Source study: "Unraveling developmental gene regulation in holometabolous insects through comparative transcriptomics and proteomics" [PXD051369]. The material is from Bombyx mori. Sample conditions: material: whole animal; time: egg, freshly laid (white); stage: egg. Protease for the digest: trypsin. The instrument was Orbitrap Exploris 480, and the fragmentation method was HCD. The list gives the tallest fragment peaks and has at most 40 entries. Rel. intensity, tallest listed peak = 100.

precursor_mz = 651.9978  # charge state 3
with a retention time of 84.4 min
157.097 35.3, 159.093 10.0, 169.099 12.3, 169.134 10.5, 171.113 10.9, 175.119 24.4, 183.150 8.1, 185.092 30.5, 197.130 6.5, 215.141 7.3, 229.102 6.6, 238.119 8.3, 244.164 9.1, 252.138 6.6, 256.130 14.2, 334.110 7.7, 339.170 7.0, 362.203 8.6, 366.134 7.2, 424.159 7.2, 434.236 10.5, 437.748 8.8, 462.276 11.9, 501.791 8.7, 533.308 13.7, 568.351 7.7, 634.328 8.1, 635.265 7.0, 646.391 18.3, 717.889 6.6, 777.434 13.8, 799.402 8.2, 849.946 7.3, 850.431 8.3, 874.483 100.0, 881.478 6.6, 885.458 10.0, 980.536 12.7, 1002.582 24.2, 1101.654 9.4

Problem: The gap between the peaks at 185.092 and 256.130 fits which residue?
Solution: The separation is 71.038, consistent with alanine (A) at residue mass 71.037.

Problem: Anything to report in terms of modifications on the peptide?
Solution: Yes, namely deamidation on N7.

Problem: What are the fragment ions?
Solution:
ion	m/z
y1 +R	175.119
y4 +AST	434.236
y5 +V	533.308
y6 +I	646.391
y7 +M	777.434
y8 +P	874.483
y8 2+	437.748
y9 +K	1002.582
y9 2+	501.791
y10 +V	1101.654
y13 2+ +SN(deam)M	717.889
y14 2+ +Y	799.402
y15 2+ +T	849.946
y16 2+ +A	885.458
b2 +SP	185.092
b3 +A	256.130
b3-H2O	238.119
b4-H2O	339.170
a2	157.097
PA internal	169.099
VA internal	171.113
PM internal	229.102
SN(deam)M internal	334.110
YSN(deam) internal	366.134

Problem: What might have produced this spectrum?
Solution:
  SPATYSN(deam)MVKPMIVASTR (confidence 95%)

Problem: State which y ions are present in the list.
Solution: y1, y4, y5, y6, y7, y8, y9, y10, y13, y14, y15 and y16.

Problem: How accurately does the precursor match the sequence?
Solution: By calculation the m/z is 651.9973, which means an error of +0.8 ppm.

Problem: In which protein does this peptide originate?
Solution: Serine protease nudel (692672, A0A8R2C6P3), residues 1603 to 1620 (shared; other genes: 1).